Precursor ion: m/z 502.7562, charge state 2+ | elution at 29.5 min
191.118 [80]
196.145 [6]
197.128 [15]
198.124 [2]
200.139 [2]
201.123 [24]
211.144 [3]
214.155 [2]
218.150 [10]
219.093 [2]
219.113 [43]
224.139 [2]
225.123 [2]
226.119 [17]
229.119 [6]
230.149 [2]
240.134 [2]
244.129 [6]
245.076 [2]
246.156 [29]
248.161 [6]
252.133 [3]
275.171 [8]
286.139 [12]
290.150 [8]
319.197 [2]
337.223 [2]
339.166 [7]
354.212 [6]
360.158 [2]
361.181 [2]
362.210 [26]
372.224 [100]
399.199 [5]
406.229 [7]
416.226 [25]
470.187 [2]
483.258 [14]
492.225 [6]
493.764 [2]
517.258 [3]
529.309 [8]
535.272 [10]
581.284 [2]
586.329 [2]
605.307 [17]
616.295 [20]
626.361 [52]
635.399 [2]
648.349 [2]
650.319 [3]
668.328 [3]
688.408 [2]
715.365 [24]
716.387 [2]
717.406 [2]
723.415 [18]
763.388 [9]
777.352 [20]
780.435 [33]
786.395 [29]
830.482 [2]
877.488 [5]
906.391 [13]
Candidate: AFAVDEPGAK
Match confidence: 99%
Formula: C45H69N11O15 | Calculated mass: 1003.4975 Da | Explained intensity: 49% | Bonds covered: 6 of 9 | Source protein: Uncharacterized protein (LMXM_14_1430, E9APZ1) | Position in protein: 255-264 | Neutral mass: 1003.498 Da | Residues whose order the peaks leave open: A1-F2, D5-E6, A9-K10
Marked peaks: 372.22 y4, 191.12 a2, 219.11 b2, 786.40 y8, 201.12 y2-NH3, 715.37 y7, 616.30 y6, 226.12 int PGA, 483.26 y5-H2O, 218.15 y2, 290.15 b3, 275.17 y3, 354.21 y4-H2O, 245.08 int DE, 200.14 y2-H2O
Apparently also in the isolation window: VEGDIMDAR [z=2] - 229.12 b2, 246.16 y2, 286.14 b3, 361.18 y3, 492.23 y4, 605.31 y5, 777.35 y7

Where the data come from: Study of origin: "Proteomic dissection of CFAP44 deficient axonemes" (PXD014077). The material is from Leishmania mexicana MHOM/GT/2001/U1103. The study asks how loss of the axonemal protein CFAP44 changes the protein composition of the Leishmania mexicana flagellar axoneme. Flagellar skeletons were purified from CFAP44 knockout promastigotes and the parental Cas9 T7 line and compared by label-free quantitative proteomics. Sample conditions: strain: MHOM/GT/2001/U1103 Cas9 T7; material: flagellar skeletons (axonemes) of promastigotes; genotype: parental (Cas9 T7); extract: detergent- and salt-insoluble flagellar skeleton fraction. The proteins were cleaved with trypsin. Setup: Q Exactive, HCD.